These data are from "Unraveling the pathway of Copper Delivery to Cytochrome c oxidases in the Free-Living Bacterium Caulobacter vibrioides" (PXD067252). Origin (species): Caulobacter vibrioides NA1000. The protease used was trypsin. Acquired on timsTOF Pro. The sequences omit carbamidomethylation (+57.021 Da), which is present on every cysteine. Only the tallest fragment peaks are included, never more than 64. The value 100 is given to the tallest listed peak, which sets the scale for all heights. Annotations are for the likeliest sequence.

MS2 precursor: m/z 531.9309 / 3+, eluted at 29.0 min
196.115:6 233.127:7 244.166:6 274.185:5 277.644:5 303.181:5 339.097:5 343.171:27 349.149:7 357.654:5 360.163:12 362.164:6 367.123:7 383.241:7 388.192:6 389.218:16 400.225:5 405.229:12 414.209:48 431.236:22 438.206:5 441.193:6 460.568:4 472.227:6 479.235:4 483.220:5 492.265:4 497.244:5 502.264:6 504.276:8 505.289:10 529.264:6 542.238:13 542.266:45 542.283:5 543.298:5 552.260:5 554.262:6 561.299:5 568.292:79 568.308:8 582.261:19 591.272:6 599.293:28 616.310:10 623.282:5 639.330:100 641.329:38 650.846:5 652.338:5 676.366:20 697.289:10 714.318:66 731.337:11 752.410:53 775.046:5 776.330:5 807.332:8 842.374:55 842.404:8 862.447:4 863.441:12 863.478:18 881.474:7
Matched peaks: {"639.330": "y5", "568.292": "y4", "714.318": "b7", "842.374": "b8", "752.410": "y6", "414.209": "b4", "542.266": "b5", "599.293": "b6", "343.171": "b3", "582.261": "b6-NH3", "863.441": "y7-NH3", "405.229": "y3", "697.289": "b7-NH3", "349.149": "b7-NH3^2+", "274.185": "y2", "479.235": "int LAYM"}
Best candidate: RADAQGDQLAYMVR - 99%
Molecular formula: C66H108N22O22S | Calculated monoisotopic mass: 1592.7729 Da | Share of listed intensity explained: 60% | Bond coverage: 10 of 13 | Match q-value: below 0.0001 | From protein: Cytochrome P450 family protein (CCNA_03092, A0A0H3CCC4) | Species: Caulobacter vibrioides | Residues the ladder does not order: R1-D3, V13-R14